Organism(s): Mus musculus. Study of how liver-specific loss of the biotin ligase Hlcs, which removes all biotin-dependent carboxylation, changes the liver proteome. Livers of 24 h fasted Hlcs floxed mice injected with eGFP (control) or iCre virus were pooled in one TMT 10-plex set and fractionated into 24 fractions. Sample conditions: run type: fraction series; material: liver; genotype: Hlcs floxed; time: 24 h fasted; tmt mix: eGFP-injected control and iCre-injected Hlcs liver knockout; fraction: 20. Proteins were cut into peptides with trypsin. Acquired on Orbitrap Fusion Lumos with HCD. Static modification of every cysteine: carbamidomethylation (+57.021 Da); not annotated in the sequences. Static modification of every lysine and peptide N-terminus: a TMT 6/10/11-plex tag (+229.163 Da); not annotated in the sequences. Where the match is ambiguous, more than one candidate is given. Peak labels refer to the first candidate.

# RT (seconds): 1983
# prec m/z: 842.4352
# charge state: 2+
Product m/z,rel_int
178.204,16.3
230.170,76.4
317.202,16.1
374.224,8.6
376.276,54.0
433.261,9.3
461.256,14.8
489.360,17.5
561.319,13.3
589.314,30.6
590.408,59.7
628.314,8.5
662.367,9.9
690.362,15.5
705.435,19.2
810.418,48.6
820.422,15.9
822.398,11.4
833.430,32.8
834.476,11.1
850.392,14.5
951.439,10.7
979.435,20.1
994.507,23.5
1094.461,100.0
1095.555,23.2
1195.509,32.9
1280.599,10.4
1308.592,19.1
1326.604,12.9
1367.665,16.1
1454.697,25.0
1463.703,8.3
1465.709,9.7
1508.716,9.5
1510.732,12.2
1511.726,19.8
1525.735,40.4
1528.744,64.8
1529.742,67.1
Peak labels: 376.276 -> y1+, 489.360 -> y2+, 590.408 -> y3+, 705.435 -> y4+, 834.476 -> y5+, 994.507 -> y6+, 1095.555 -> y7+, 1367.665 -> y10+, 317.202 -> b1+, 374.224 -> b2+, 461.256 -> b3+, 589.314 -> b4+, 690.362 -> b5+, 850.392 -> b6+, 979.435 -> b7+, 1094.461 -> b8+, 1195.509 -> b9+, 1308.592 -> b10+, 433.261 -> a3+, 561.319 -> a4+, 662.367 -> a5+, 822.398 -> a6+, 951.439 -> a7+, 1280.599 -> a10+, 833.430 -> prec-H2O++, 230.170 -> tag ion
Shortlist:
* SGSQTCEDTLK [99%]
Molecular formula: C63[13C]8H120N16[15N]2O26S
Calculated mass: 1682.8551 Da
Matched intensity: 65%
Protein match: Mannose-binding protein A (Mbl1, P39039)